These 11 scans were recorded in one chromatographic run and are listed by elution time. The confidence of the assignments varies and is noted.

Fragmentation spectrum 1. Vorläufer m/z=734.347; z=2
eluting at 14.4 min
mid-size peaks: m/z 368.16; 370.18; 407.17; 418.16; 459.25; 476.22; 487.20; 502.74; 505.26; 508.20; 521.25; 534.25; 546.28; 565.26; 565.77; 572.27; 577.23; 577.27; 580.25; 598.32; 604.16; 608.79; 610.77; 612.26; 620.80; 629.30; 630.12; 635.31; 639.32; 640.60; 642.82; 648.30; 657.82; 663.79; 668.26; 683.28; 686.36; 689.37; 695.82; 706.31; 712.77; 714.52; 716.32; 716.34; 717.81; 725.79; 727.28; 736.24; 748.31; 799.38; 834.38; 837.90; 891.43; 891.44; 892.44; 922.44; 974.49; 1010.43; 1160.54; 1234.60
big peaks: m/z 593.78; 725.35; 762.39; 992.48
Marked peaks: {"521.25": "y4", "762.39": "y6", "891.43": "y7", "992.48": "y8", "593.78": "y10^2", "629.30": "y11^2", "476.22": "b5", "577.27": "b6", "706.31": "b7", "834.38": "b8", "620.80": "y11-NH3^2", "725.35": "parent-H2O^2"}
Peptide call: [Glu->pyro-Glu]-EVAGHTEQLQMSR
Est. probability: 70%

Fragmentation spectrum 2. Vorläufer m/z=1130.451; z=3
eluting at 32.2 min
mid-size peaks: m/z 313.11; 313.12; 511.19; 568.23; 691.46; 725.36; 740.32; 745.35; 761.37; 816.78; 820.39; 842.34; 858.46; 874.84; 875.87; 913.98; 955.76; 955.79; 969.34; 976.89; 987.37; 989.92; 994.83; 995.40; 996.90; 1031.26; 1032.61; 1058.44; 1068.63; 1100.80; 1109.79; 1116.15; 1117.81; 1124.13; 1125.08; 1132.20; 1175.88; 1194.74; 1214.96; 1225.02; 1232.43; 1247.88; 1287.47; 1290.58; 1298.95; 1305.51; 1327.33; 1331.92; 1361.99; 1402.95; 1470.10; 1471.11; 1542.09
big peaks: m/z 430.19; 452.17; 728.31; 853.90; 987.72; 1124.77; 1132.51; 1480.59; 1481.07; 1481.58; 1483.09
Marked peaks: {"995.40": "y18^2", "1480.59": "y27^2", "430.19": "b4", "313.12": "b3-H2O", "1124.77": "parent-NH3^3"}
Peptide call: DSQVPGPIGC[Carbamidomethyl]NC[Carbamidomethyl]DPQGSVSSQC[Carbamidomethyl]DAAGQC[Carbamidomethyl]QC[Carbamidomethyl]K with a sodium ion in place of a proton (+21.982 Da) (unlocalised)
Est. probability: 35%

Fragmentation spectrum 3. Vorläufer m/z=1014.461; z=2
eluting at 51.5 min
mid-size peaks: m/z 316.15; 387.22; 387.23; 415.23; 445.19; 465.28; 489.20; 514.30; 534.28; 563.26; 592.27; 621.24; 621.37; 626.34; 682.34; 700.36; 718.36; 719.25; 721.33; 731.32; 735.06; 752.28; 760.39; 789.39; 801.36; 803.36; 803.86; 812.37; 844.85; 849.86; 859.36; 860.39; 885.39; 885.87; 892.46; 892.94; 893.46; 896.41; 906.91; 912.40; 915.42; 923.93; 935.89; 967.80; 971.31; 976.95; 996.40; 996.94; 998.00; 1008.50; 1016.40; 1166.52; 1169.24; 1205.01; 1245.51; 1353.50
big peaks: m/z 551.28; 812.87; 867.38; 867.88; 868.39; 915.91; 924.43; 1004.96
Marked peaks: {"551.28": "y4", "682.34": "y5", "592.27": "b9^2", "803.36": "b12^2", "867.38": "b13^2", "923.93": "b14^2", "885.39": "y13-NH3^2", "1166.52": "b9-NH3", "915.42": "b14-NH3^2", "803.86": "b12^2 iso1", "867.88": "b13^2 iso1"}
Peptide call: QLQEQHYQQYMQQLY
Est. probability: 50%

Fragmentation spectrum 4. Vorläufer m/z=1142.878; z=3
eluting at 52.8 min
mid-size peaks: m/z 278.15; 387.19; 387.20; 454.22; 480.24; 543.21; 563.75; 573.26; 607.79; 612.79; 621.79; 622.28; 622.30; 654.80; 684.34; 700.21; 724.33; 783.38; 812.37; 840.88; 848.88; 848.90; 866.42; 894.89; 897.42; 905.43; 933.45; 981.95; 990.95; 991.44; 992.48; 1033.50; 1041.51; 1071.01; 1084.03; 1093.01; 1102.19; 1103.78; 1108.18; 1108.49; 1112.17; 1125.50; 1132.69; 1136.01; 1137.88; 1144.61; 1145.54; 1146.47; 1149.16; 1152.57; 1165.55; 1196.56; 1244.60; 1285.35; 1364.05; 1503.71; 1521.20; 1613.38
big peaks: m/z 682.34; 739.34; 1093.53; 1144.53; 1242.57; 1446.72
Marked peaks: {"387.19": "y4", "682.34": "y7", "783.38": "y8", "1446.72": "y15", "1242.57": "b11", "621.79": "b11^2", "990.95": "b18^2", "1125.50": "b10-H2O", "563.75": "b10-NH3^2", "612.79": "b11-H2O^2", "981.95": "b18-H2O^2", "480.24": "int(PSTPP)"}
Peptide call: HYTNPSQDVTVPC[Carbamidomethyl]PVPSTPPTPSPSTPPTPSPS
Est. probability: 60%

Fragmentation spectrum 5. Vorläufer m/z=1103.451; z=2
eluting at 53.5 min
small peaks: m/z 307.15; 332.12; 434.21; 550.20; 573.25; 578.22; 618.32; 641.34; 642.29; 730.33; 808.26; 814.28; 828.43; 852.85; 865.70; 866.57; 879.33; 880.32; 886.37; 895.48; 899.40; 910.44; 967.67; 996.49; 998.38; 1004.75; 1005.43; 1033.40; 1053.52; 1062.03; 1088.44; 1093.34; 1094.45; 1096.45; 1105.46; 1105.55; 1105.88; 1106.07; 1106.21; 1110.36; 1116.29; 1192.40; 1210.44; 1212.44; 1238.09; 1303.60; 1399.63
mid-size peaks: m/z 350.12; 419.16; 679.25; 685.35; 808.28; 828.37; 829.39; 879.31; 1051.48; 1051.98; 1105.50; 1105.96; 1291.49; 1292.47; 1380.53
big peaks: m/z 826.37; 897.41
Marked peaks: {"642.29": "y5", "826.37": "y7", "897.41": "y8", "996.49": "y9", "419.16": "b4", "550.20": "b5", "679.25": "b6", "808.28": "b7", "879.33": "b8", "1210.44": "b11", "1380.53": "b13", "1192.40": "b11-H2O", "1291.49": "b12-H2O", "1094.45": "parent-H2O^2"}
Peptide call: C[Trioxidation]PVAMEEADDTVAPSSTFC[Carbamidomethyl]K
Est. probability: 35%

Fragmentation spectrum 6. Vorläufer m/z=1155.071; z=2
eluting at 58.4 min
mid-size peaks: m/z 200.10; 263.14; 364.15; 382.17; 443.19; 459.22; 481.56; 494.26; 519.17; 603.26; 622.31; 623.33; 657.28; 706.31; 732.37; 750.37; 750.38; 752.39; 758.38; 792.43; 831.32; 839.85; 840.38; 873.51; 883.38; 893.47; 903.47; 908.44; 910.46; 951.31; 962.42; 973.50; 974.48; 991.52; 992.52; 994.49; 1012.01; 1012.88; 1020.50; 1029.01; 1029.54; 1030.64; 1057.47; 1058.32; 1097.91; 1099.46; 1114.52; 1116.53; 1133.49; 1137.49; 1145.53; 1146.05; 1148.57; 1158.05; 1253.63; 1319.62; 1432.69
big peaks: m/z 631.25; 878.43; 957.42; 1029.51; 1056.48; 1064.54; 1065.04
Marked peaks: {"494.26": "y4", "622.31": "y5", "750.38": "y6", "878.43": "y7", "991.52": "y8", "1253.63": "y10", "957.42": "b9", "1056.48": "b10", "908.44": "b16^2", "1029.01": "b18^2", "1064.54": "b19^2", "364.15": "y3-NH3", "974.48": "y8-NH3", "1020.50": "b18-NH3^2", "1146.05": "parent-H2O^2", "992.52": "y8 iso1", "1065.04": "b19^2 iso1"}
Peptide call: ISSTSHTQDVVYLQQQLQAY
Est. probability: 90%

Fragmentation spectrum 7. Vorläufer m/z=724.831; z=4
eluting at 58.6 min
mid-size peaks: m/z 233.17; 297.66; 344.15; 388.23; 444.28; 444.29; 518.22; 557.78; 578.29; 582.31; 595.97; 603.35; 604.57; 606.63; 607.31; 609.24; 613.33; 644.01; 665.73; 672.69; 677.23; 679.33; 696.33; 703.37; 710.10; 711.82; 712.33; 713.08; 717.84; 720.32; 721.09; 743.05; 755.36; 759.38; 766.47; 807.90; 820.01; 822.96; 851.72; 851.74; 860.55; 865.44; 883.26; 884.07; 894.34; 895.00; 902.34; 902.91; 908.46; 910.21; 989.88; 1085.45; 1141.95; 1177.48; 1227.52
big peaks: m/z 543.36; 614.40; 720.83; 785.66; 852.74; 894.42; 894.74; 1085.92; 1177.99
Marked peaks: -
Peptide call: unassigned

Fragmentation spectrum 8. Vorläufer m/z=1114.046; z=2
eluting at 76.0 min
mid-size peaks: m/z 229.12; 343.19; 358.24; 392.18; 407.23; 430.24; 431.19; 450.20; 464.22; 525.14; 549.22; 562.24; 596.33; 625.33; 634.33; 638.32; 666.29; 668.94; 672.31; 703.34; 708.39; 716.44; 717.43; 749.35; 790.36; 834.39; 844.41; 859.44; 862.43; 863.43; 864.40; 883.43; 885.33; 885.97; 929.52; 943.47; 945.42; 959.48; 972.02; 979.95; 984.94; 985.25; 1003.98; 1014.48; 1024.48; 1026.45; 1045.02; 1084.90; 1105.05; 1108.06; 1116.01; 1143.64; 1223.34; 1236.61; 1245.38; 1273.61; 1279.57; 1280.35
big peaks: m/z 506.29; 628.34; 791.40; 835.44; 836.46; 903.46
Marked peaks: {"407.23": "y3", "506.29": "y4", "708.39": "y6", "836.46": "y8", "1236.61": "y12", "343.19": "b4", "749.35": "b7", "862.43": "b8", "844.41": "b8-H2O", "1105.05": "parent-H2O^2"}
Peptide call: LSAASTW[Dioxidation]LEDEGVGATTVM[Oxidation]LK
Est. probability: 40%

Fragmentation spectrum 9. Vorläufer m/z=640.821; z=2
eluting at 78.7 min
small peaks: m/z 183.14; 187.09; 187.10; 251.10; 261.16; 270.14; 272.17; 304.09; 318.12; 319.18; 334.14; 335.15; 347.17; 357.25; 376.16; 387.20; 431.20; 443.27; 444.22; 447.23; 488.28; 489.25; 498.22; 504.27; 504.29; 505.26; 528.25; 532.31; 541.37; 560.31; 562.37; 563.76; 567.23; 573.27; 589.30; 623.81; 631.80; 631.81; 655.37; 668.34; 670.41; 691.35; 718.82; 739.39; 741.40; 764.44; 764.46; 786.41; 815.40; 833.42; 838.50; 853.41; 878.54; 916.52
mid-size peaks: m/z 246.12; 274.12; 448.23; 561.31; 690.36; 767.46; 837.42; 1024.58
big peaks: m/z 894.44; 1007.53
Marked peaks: {"335.15": "y2", "448.23": "y3", "561.31": "y4", "690.36": "y5", "837.42": "y6", "894.44": "y7", "1007.53": "y8", "504.27": "y8^2", "274.12": "b2", "387.20": "b3", "444.22": "b4", "318.12": "y2-NH3", "431.20": "y3-NH3", "573.27": "b5-H2O", "815.40": "b7-H2O", "246.12": "a2", "631.81": "parent-H2O^2", "334.14": "int(GFE)"}
Peptide call: SWLGFEILC[Carbamidomethyl]R
Est. probability: 99%

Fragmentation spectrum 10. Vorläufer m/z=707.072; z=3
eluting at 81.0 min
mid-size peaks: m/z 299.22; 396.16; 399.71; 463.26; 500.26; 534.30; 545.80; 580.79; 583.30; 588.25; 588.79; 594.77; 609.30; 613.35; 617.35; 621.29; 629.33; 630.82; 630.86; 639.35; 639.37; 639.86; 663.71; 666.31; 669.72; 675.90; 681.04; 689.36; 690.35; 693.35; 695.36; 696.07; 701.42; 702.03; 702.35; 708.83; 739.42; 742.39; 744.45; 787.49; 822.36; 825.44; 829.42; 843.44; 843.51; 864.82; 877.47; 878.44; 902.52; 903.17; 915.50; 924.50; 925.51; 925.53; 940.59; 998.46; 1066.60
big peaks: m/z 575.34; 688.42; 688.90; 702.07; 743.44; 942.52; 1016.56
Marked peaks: -
Peptide call: not identified

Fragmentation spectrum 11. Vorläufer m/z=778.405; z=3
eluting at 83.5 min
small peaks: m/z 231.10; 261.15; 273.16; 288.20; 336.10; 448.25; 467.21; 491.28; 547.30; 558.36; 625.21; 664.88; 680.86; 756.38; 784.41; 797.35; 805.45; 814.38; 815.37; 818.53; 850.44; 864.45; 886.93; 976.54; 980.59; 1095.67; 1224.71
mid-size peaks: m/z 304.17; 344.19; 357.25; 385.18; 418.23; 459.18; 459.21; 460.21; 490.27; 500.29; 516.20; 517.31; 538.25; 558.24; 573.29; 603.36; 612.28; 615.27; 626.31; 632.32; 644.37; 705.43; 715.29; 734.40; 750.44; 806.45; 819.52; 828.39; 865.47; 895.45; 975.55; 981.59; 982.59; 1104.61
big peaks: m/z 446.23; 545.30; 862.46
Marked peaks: {"490.27": "y4", "603.36": "y5", "734.40": "y6", "805.45": "y7", "862.46": "y8", "975.55": "y9", "304.17": "b3", "446.23": "b5", "545.30": "b6", "644.37": "b7", "517.31": "a6", "385.18": "int(QGAQ)"}
Peptide call: GFVAAVVN[Deamidated]GSAQGAQIGAMLMAIR
Est. probability: 50%
Also possible: GFVAAVVNGSAQGAQ[Deamidated]IGAMLMAIR 15%; GFVAAVVNGSAQ[Deamidated]GAQIGAMLMAIR 15%; GFVAAVVNGSAQGAQIGAMLMAIR with an M+1 precursor 5%

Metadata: The biological material was derived from Homo sapiens. Recorded for this sample: material: esophagogastric junction tissue. Cleaved with trypsin. Analysis was carried out on autoflex.